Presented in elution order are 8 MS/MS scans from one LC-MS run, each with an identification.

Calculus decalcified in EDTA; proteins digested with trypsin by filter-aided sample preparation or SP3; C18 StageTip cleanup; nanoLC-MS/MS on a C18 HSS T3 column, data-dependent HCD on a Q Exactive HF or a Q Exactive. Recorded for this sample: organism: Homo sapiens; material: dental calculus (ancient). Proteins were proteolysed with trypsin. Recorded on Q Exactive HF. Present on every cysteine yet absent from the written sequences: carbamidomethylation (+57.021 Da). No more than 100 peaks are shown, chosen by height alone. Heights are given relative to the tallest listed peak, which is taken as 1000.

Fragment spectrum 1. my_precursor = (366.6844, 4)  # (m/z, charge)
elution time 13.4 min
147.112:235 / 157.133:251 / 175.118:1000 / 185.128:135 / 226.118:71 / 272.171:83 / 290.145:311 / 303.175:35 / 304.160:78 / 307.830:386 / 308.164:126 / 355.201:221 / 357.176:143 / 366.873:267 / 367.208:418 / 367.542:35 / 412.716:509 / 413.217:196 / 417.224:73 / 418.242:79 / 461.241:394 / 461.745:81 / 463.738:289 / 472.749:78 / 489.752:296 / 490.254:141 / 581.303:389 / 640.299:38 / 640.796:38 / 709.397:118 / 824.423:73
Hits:
1. LAGEDGPDKYKDR - 0.99
Annotated peaks:
m/z 157.133: a2
m/z 175.118: y1
m/z 185.128: b2
m/z 290.145: y2
m/z 307.830: y7^3+
m/z 308.164: y7^3+ M+1
m/z 355.201: y5^2+
m/z 412.716: y6^2+
m/z 413.217: y6^2+ M+1
m/z 418.242: y3
m/z 461.241: y7^2+
m/z 461.745: y7^2+ M+1
m/z 489.752: y8^2+
m/z 490.254: y8^2+ M+1
m/z 581.303: y4
m/z 709.397: y5
m/z 824.423: y6

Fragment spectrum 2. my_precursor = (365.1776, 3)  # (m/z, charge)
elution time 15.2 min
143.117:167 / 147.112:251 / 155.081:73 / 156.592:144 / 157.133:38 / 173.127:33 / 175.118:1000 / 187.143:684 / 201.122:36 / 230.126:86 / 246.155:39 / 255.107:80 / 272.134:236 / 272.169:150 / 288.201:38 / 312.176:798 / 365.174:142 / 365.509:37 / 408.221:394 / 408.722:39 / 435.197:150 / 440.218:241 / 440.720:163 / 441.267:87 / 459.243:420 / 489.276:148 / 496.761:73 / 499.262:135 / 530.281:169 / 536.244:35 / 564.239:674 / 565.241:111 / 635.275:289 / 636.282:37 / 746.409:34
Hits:
1. DRYEAFHR - 0.99
Annotated peaks:
m/z 156.592: y2^2+
m/z 175.118: y1
m/z 230.126: y3^2+
m/z 255.107: b2-NH3
m/z 272.134: b2
m/z 312.176: y2
m/z 365.174: parent^3+
m/z 365.509: parent^3+ M+1
m/z 435.197: b3
m/z 459.243: y3
m/z 530.281: y4
m/z 536.244: a4
m/z 564.239: b4
m/z 565.241: b4 M+1
m/z 635.275: b5
m/z 636.282: b5 M+1

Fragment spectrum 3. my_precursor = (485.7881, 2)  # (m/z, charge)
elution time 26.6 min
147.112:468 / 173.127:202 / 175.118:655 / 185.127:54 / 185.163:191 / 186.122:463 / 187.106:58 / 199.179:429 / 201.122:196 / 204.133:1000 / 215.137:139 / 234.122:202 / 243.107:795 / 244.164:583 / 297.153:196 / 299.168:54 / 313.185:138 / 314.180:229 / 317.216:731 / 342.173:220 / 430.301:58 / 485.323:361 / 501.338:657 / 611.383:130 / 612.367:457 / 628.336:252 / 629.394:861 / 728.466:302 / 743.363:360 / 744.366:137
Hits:
1. AGNVQAIIGK - 0.99
Annotated peaks:
m/z 147.112: y1
m/z 185.127: int(AI)
m/z 186.122: y2-H2O
m/z 187.106: y2-NH3
m/z 204.133: y2
m/z 243.107: b3
m/z 299.168: int(VQA)
m/z 313.185: int(QAI)
m/z 314.180: a4
m/z 317.216: y3
m/z 342.173: b4
m/z 430.301: y4
m/z 501.338: y5
m/z 612.367: y6-NH3
m/z 629.394: y6
m/z 728.466: y7

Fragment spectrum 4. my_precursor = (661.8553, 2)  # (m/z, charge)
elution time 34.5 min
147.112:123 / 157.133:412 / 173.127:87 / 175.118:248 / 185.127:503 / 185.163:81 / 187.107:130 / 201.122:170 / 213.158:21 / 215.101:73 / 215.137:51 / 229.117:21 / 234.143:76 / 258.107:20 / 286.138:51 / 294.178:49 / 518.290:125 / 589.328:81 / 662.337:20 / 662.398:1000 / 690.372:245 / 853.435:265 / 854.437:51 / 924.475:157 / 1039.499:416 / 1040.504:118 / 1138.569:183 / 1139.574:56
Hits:
1. ALVDAYTAGNISK - 0.99
Annotated peaks:
m/z 147.112: y1
m/z 157.133: a2
m/z 173.127: int(IS-CO)
m/z 185.127: b2
m/z 185.163: int(LV-CO)
m/z 187.107: int(VD-CO)
m/z 201.122: int(IS)
m/z 213.158: int(LV)
m/z 215.101: int(VD)
m/z 234.143: y2
m/z 286.138: int(VDA)
m/z 518.290: y5
m/z 589.328: y6
m/z 690.372: y7
m/z 853.435: y8
m/z 854.437: y8 M+1
m/z 924.475: y9
m/z 1039.499: y10
m/z 1040.504: y10 M+1
m/z 1138.569: y11
m/z 1139.574: y11 M+1

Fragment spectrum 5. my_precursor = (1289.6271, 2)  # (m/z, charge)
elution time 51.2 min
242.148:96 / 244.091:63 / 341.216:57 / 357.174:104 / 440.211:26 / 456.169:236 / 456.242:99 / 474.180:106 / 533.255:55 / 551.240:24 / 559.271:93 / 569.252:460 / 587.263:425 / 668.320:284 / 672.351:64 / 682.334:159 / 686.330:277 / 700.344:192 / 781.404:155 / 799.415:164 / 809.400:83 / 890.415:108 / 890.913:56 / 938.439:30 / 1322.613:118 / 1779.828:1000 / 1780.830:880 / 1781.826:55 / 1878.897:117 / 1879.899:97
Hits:
1. ITEDGALVPSSSVGNNVEYLDAAEK - 0.90
Annotated peaks:
m/z 242.148: int(GAL)
m/z 244.091: int(DGA)
m/z 341.216: int(GALV)
m/z 357.174: int(DGAL)
m/z 533.255: y5
m/z 559.271: a6
m/z 569.252: b6-H2O
m/z 587.263: b6
m/z 672.351: a7
m/z 682.334: b7-H2O
m/z 700.344: b7
m/z 781.404: b8-H2O
m/z 799.415: b8
m/z 809.400: y7
m/z 890.415: y17^2+
m/z 890.913: y17^2+ M+1
m/z 938.439: y8
m/z 1322.613: y12
m/z 1779.828: y17
m/z 1780.830: y17 M+1
m/z 1781.826: y17 M+2
m/z 1878.897: y18
m/z 1879.899: y18 M+1

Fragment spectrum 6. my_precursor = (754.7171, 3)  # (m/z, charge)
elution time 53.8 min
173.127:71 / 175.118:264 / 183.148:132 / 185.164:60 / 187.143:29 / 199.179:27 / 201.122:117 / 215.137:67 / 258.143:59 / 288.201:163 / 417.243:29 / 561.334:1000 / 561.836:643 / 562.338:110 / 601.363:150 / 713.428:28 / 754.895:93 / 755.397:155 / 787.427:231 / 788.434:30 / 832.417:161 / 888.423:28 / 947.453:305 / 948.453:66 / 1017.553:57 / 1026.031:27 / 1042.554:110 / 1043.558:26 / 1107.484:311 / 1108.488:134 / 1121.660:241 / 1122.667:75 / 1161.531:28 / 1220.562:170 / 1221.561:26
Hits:
1. KVLDAGM(ox)TPILCCGEALEIR - 0.90
Annotated peaks:
m/z 175.118: y1
m/z 288.201: y2
m/z 417.243: y3
m/z 601.363: y5
m/z 787.427: y7
m/z 788.434: y7 M+1
m/z 832.417: b8
m/z 947.453: y8
m/z 948.453: y8 M+1
m/z 1042.554: b10
m/z 1043.558: b10 M+1
m/z 1107.484: y9
m/z 1108.488: y9 M+1
m/z 1220.562: y10
m/z 1221.561: y10 M+1

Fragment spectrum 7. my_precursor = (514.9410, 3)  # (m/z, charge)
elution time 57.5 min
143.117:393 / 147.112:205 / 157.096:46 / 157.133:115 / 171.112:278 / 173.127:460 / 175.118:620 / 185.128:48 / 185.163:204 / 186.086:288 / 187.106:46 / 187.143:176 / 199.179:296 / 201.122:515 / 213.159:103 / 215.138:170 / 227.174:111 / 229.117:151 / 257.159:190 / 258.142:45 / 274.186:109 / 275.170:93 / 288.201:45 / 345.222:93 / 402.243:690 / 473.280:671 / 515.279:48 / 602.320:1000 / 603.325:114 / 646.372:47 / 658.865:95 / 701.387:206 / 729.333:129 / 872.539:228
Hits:
1. GGAVTVEDLVEAGAVR - 0.99
Annotated peaks:
m/z 143.117: int(AV-CO)
m/z 171.112: int(AV)
m/z 173.127: int(VT-CO)
m/z 175.118: y1
m/z 185.163: int(LV-CO)
m/z 186.086: b3
m/z 201.122: int(VT)
m/z 213.159: int(LV)
m/z 229.117: int(VE)
m/z 257.159: y2-NH3
m/z 274.186: y2
m/z 345.222: y3
m/z 402.243: y4
m/z 473.280: y5
m/z 602.320: y6
m/z 603.325: y6 M+1
m/z 701.387: y7
m/z 729.333: b8

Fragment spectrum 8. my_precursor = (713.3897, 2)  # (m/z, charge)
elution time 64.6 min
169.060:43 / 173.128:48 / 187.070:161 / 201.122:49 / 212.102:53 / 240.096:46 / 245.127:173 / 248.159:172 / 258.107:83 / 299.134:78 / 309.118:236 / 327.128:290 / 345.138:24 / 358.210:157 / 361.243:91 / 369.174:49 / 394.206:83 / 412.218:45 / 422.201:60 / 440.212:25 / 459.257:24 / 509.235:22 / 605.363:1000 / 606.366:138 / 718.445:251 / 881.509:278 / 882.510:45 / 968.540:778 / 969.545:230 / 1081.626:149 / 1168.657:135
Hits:
1. EGASLSYLPFITK - 0.90
Annotated peaks:
m/z 169.060: b2-H2O
m/z 173.128: int(SL-CO)
m/z 187.070: b2
m/z 201.122: int(SL)
m/z 240.096: b3-H2O
m/z 245.127: int(PF)
m/z 248.159: y2
m/z 258.107: b3
m/z 327.128: b4-H2O
m/z 345.138: b4
m/z 358.210: int(LPF)
m/z 361.243: y3
m/z 440.212: b5-H2O
m/z 459.257: int(PFIT)
m/z 605.363: y5
m/z 606.366: y5 M+1
m/z 718.445: y6
m/z 881.509: y7
m/z 882.510: y7 M+1
m/z 968.540: y8
m/z 969.545: y8 M+1
m/z 1081.626: y9
m/z 1168.657: y10